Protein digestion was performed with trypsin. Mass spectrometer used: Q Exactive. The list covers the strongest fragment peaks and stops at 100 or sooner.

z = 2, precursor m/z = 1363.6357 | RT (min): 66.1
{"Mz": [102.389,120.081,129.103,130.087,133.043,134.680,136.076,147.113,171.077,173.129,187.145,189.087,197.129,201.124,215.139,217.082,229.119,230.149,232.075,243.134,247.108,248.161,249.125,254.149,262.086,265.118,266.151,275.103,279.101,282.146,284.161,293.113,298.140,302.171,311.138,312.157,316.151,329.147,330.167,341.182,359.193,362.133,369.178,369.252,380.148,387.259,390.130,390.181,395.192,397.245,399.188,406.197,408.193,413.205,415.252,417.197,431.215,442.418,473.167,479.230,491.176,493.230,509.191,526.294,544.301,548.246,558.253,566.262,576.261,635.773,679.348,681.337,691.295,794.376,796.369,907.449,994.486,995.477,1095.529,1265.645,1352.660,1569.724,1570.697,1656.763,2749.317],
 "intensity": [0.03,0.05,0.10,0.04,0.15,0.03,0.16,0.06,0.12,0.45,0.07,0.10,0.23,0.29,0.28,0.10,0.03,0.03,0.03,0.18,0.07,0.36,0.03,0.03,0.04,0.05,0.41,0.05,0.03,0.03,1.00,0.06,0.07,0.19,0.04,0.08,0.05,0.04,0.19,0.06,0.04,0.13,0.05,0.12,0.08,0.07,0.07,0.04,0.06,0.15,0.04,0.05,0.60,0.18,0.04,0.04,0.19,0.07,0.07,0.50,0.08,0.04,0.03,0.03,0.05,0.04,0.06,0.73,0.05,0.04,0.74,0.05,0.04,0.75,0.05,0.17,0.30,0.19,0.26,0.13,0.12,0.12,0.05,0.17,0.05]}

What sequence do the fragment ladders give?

Precursor m/z = 1363.6357, charge = 2+, neutral mass = 2725.257 Da.

y ions: C-terminus first, starting mass water plus a proton (19.018):
y1 147.113: +128.095 = K
y2 248.161: +101.048 = T
y3 408.193: +160.032 = C(+57.02)
y4 479.230: +71.037 = A
y5 566.262: +87.032 = S
y6 679.348: +113.086 = L/I
y7 794.376: +115.028 = D
y8 907.449: +113.073 = L/I
y9 994.486: +87.037 = S
y10 1095.529: +101.043 = T
y12 1265.645: +170.116 = maybe A + V, or G + L/I; order not shown
y13 1352.660: +87.015 = S
y15 1569.724: +217.064 = maybe C(+57.02) + G; order not shown
y16 1656.763: +87.039 = S
Delta (MH+ - last y): 1069.50 = an unread stretch

b ladder from the N-terminus, baseline proton = 1.007:
b2 215.139: +214.132 = maybe L/I + T; order not shown
b3 302.171: +87.032 = S
b4 415.252: +113.081 = L/I
b5 544.301: +129.049 = E

b 544.301 plus y 1656.763 differs from the neutral mass plus two protons by 526.21 = an unread stretch

Partial sequence: [214.132]SLE[526.21]S[217.064]S[170.116]TSLDLSAC[Carbamidomethyl]TK. Each L may be isoleucine.

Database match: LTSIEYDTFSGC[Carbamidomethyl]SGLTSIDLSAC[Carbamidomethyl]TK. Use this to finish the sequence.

LT accounts for the 214.132 gap (calc. 214.132).
YDTF accounts for the 526.21 gap (calc. 526.206).
GC[Carbamidomethyl] accounts for the 217.064 gap (calc. 217.052).
GL accounts for the 170.116 gap (calc. 170.106).
Peptide mass: 2725.246 Da (calculated).

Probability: 99%
Peak identities:
- 120.081: imm. F
- 129.103: y1-H2O
- 130.087: y1-NH3
- 133.043: imm. C(cam)
- 136.076: imm. Y
- 147.113: y1
- 171.077: int(TS-H2O)
- 173.129: int(SI-CO)
- 187.145: a2
- 189.087: int(TS)
- 197.129: b2-H2O
- 201.124: int(SI)
- 215.139: b2
- 217.082: int(DT)
- 229.119: int(ID)
- 230.149: y2-H2O
- 232.075: int(AC[Carbamidomethyl])
- 243.134: int(IE)
- 248.161: y2
- 249.125: int(TF)
- 262.086: int(C[Carbamidomethyl]T)
- 265.118: int(EY-CO)
- 275.103: int(EY-H2O)
- 284.161: b3-H2O
- 293.113: int(EY)
- 298.140: int(SID-H2O)
- 302.171: b3
- 312.157: int(SIE-H2O)
- 316.151: int(SID)
- 330.167: int(SIE)
- 359.193: int(SGLT)
- 362.133: int(YDT-H2O)
- 380.148: int(YDT)
- 387.259: a4
- 390.181: y3-H2O
- 397.245: b4-H2O
- 406.197: int(IEY)
- 408.193: y3
- 415.252: b4
- 417.197: int(TSID)
- 431.215: int(TSIE)
- 479.230: y4
- 493.230: int(SIEY)
- 509.191: int(EYDT)
- 526.294: b5-H2O
- 544.301: b5
- 548.246: y5-H2O
- 566.262: y5
- 679.348: y6
- 794.376: y7
- 907.449: y8
- 994.486: y9
- 1095.529: y10
- 1265.645: y12
- 1352.660: y13
- 1569.724: y15
- 1656.763: y16